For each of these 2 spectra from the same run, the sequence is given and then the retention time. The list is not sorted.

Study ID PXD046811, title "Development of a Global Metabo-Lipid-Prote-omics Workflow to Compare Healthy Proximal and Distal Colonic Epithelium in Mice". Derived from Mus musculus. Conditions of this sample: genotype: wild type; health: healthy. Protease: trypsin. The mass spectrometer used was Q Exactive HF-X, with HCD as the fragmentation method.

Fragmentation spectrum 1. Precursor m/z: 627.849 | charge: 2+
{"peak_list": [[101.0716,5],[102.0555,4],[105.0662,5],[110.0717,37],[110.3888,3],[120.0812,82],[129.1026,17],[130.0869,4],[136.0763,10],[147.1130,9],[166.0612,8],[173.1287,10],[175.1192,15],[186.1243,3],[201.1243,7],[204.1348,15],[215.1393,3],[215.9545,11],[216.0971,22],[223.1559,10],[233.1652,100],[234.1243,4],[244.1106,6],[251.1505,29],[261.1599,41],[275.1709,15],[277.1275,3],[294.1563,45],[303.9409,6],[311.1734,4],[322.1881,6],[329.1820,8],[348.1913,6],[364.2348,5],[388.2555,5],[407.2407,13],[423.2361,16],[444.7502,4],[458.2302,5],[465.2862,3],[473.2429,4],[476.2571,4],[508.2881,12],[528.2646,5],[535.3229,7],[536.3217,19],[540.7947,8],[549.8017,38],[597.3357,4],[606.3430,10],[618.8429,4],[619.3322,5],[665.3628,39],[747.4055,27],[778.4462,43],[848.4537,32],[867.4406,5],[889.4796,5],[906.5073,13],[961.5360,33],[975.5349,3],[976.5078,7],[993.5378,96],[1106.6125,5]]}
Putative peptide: [Carbamyl]-IHLTPDFLAGK 0.85
Marked peaks: 110.0717 is H immonium, 120.0812 is F immonium, 129.1026 is a1, 130.0869 is y1-NH3, 147.1130 is y1, 186.1243 is y2-H2O, 204.1348 is y2, 275.1709 is y3, 294.1563 is b2, 388.2555 is y4, 407.2407 is b3, 473.2429 is PDFL internal, 508.2881 is b4, 535.3229 is y5, 540.7947 is y10-H2O^2, 549.8017 is y10^2, 618.8429 is prec-H2O^2, 619.3322 is prec-NH3^2, 747.4055 is y7, 848.4537 is y8, 867.4406 is b7, 961.5360 is y9
Likely interfering peptide: FLSQLEITFR/2 at m/z 627.35, with 175.1192 is y1, 261.1599 is b2, 322.1881 is y2, 348.1913 is b3, 423.2361 is y3, 536.3217 is y4, 665.3628 is y5, 778.4462 is y6, 906.5073 is y7, 993.5378 is y8
tR = 96.8 min

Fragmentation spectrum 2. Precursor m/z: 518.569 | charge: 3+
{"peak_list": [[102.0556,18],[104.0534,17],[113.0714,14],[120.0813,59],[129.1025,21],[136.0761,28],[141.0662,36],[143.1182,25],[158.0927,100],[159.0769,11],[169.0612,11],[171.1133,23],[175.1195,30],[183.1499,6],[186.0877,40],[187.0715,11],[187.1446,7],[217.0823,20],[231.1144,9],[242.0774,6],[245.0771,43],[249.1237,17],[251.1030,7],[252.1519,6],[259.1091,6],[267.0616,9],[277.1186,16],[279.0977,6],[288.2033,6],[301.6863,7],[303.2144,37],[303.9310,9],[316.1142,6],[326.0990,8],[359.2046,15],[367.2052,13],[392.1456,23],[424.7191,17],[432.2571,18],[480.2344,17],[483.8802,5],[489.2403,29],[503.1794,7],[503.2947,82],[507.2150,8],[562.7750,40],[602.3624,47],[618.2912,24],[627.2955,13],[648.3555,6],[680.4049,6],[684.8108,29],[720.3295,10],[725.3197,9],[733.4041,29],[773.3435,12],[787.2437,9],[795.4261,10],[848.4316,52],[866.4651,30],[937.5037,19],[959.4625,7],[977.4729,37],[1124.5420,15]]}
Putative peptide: NADEFEDMVAEKR 0.99
Marked peaks: 102.0556 is E immonium, 104.0534 is M immonium, 120.0813 is F immonium, 143.1182 is VA-CO internal, 158.0927 is a2, 159.0769 is AD-CO internal, 169.0612 is b2-NH3, 171.1133 is VA internal, 175.1195 is y1, 186.0877 is b2, 187.0715 is AD internal, 217.0823 is DE-CO internal, 231.1144 is MV internal, 245.0771 is DE internal, 249.1237 is EF-CO internal, 252.1519 is y4^2, 259.1091 is EF-H2O internal, 277.1186 is EF internal, 301.6863 is y5^2, 303.2144 is y2, 316.1142 is ADE internal, 367.2052 is y6^2, 392.1456 is DEF internal, 424.7191 is y7^2, 432.2571 is y3, 480.2344 is y8-H2O^2, 489.2403 is y8^2, 503.2947 is y4, 562.7750 is y9^2, 602.3624 is y5, 618.2912 is y10-H2O^2, 627.2955 is y10^2, 684.8108 is y11^2, 720.3295 is y12^2, 733.4041 is y6, 848.4316 is y7, 959.4625 is y8-H2O, 977.4729 is y8, 1124.5420 is y9
tR = 62.8 min